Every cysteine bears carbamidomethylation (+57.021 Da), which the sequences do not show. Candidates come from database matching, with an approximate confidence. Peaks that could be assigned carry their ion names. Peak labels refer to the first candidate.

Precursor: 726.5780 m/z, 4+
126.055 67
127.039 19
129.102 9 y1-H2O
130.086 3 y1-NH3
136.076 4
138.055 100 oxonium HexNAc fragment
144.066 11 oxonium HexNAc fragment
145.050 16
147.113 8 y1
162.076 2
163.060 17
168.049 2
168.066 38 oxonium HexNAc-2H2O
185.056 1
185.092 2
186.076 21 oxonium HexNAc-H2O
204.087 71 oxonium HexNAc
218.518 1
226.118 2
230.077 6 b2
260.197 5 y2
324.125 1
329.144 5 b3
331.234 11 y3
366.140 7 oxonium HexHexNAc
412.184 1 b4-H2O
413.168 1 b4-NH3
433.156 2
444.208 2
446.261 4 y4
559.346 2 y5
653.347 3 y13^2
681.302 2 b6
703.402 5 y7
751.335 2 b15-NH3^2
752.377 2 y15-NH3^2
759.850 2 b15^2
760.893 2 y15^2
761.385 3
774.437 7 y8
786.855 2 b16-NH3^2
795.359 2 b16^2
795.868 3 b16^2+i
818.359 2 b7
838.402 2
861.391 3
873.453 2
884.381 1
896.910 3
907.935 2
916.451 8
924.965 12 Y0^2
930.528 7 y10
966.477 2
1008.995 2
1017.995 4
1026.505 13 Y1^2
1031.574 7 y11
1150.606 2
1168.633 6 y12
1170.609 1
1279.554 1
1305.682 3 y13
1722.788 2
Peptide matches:
- DN(HexNAc2Hex4)VTNHHTGVAGSLDAIK, 0.90
PTMs: an N-glycan of composition HexNAc2Hex4 on N2
Mass error: +0.1 ppm
Explained intensity: 68%
Bonds covered: 13 of 17
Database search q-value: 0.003
Precursor neutral mass: 2902.283 Da

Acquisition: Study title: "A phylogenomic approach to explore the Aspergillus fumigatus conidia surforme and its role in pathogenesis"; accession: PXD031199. Sample details: material: conidial surface peptides (trypsin shaving); medium: potato dextrose agar. Enzyme used for proteolysis: trypsin. Mass spectrometer: Q Exactive HF.